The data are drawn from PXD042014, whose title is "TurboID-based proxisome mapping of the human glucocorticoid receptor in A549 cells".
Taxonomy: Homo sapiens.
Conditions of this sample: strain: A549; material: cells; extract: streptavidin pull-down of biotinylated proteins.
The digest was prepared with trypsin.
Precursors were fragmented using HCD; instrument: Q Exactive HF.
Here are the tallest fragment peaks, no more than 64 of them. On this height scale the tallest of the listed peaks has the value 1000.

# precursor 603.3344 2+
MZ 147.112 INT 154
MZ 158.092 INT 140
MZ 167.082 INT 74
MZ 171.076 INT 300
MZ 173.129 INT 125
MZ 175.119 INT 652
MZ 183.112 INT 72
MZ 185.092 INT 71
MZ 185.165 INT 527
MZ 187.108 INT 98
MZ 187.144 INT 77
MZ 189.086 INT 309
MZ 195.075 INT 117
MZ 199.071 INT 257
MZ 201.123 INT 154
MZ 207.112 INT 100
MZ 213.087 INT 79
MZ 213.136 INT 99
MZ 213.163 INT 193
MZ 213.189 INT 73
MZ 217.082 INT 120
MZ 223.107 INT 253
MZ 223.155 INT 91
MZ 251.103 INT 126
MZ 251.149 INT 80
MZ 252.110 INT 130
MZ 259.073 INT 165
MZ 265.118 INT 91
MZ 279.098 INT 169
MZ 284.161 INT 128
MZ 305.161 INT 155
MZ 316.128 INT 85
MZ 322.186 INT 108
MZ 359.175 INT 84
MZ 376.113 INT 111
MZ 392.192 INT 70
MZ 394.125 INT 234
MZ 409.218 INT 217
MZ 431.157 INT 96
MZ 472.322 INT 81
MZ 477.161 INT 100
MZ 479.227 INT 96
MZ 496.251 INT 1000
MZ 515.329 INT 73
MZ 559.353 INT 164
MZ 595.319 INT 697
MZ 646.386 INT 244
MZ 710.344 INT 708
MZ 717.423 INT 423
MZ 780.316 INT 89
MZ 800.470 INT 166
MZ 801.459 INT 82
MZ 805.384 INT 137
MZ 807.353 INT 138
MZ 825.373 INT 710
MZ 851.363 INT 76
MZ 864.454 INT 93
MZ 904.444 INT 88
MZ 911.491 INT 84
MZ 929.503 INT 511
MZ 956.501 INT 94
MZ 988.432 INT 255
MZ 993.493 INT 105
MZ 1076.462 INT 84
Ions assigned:
158.09	y1-NH3
175.12	y1
185.17	a2
472.32	y4
559.35	y5
646.39	y6
717.42	y7
864.45	y8
929.50	y9-CH4SO
993.49	y9
Rank 1: LVEM(+15.99)ASSLAIR (99%)
Elemental formula: C51H92N14O17S | Theoretical neutral mass: 1204.6486 Da | Precursor error: +4.7 ppm | Matched intensity: 24% | Backbone bonds with an ion: 7 of 10 | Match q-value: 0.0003 | Protein match: Transformation/transcription domain-associated protein (TRRAP, Q9Y4A5) | Residues: 2907-2917 | Species: Homo sapiens | Observed mass: 1204.654 Da | Order taken from the database: L1-V2, L8-I10
Likely co-fragmented peptide: ESYDDVSSFR (2+, m/z 602.76): b2 217.08, y2 322.19, y3 409.22, y4 496.25, y5 595.32, y6 710.34, y7 825.37, y8 988.43